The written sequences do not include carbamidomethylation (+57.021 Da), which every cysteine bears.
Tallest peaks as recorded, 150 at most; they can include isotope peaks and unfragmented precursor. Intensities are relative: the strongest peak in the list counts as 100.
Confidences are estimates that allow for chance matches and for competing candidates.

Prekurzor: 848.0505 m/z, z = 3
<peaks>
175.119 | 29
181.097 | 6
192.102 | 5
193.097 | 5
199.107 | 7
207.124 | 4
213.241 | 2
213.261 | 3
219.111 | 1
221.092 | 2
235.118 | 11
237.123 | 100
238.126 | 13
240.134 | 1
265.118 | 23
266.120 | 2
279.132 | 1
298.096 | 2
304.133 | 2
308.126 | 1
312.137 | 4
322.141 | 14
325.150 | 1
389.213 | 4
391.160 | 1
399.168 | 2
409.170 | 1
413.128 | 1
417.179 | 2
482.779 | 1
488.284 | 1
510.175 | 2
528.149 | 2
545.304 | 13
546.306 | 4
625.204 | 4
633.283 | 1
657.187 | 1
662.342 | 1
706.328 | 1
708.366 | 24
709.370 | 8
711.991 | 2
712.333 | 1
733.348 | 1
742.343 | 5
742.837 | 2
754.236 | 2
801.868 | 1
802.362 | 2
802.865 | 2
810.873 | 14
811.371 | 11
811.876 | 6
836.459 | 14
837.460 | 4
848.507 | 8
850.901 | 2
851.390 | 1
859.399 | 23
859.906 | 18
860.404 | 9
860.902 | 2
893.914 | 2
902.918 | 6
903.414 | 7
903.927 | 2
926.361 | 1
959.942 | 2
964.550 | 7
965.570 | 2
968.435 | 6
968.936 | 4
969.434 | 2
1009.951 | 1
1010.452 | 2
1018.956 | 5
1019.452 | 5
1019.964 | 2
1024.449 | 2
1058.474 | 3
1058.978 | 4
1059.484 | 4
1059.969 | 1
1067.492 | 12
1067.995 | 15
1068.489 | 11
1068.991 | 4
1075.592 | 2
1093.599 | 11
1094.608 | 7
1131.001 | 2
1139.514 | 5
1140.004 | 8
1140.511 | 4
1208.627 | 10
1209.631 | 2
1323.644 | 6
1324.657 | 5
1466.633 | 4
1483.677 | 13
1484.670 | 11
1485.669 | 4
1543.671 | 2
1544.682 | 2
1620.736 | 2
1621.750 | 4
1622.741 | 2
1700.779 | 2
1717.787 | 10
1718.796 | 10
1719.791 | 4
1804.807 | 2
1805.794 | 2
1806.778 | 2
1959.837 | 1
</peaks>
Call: TYGSPTMSPHCDDEKKYGVVDR
Confidence in the match: 99%
Other candidates: none found
PTMs: only the fixed ones
Elemental formula: C107H164N30O38S2
Monoisotopic mass: 2541.1264 Da
Error: +1.3 ppm
Matched intensity: 88%
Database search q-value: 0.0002
Source protein: Phosphomannomutase / phosphoglucomutase (SAMN04488557_4163, A0A1I7NWU2)
Location: 391-412
Residues the ladder does not order: T1-Y2, V20-D21
Fragment assignments:
- a2, 237.12
- y1, 175.12
- y6, 708.37
- y14(2+), 859.40
- b2, 265.12
- y14(2+) 13C, 859.91
- y18(2+) 13C, 1068.00
- y7, 836.46
- b3, 322.14
- y13(2+), 810.87
- y5, 545.30
- y12, 1483.68
- a2 13C, 238.13
- y18(2+), 1067.49
- y12 13C, 1484.67
- y13(2+) 13C, 811.37
- y18(2+) 13C2, 1068.49
- int. PH, 235.12
- y9, 1093.60
- y10, 1208.63
- y14, 1717.79
- y14 13C, 1718.80
- y14(2+) 13C2, 860.40
- y6 13C, 709.37
- y9 13C, 1094.61
- y15(2+) 13C, 903.41
- int. PT, 199.11
- y8, 964.55
- int. PT-H2O, 181.10
- y15(2+), 902.92
- y11, 1323.64
- y16(2+), 968.44
- y13(2+) 13C2, 811.88
- y20(2+), 1139.51
- y17(2+) 13C, 1019.45
- int. YG-CO, 193.10
- y11 13C, 1324.66
- y12(2+), 742.34
- y17(2+), 1018.96
- y12 13C2, 1485.67
- y7 13C, 837.46
- y5 13C, 546.31
- y18-H2O(2+) 13C, 1058.98
- y14 13C2, 1719.79
- y18-H2O(2+) 13C2, 1059.48
- y3, 389.21
- y16(2+) 13C, 968.94
- int. PHCDD, 625.20
- int. PH-CO, 207.12
- y18(2+) 13C3, 1068.99
- y12-NH3, 1466.63
- y18-H2O(2+), 1058.47
- y16(2+) 13C2, 969.43
- y10 13C, 1209.63
- y15, 1804.81
- int. SPTM, 417.18
- y14(2+) 13C3, 860.90
- int. HCDD, 528.15
- y13-NH3(2+), 802.36
- int. YG, 221.09
- int. PHCD, 510.18
- int. HC, 298.10
- y13, 1620.74
- y20-NH3(2+), 1131.00
- y17-H2O(2+) 13C, 1010.45
- b3-H2O, 304.13
- y14-NH3, 1700.78
- y13-NH3(2+) 13C, 802.87
- b2 13C, 266.12
- y9-H2O, 1075.59
- y15-H2O(2+), 893.91
- y17-H2O(2+), 1009.95
- y13-H2O(2+), 801.87
- y8(2+), 482.78
- b4, 409.17
- y4, 488.28
- y12-H2O(2+), 733.35
- b4-H2O, 391.16

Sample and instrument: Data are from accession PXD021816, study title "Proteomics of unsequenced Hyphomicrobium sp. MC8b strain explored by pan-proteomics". Sample species: Hyphomicrobium sp. MC8b. Protein cleavage by trypsin. Data acquired on Q Exactive HF.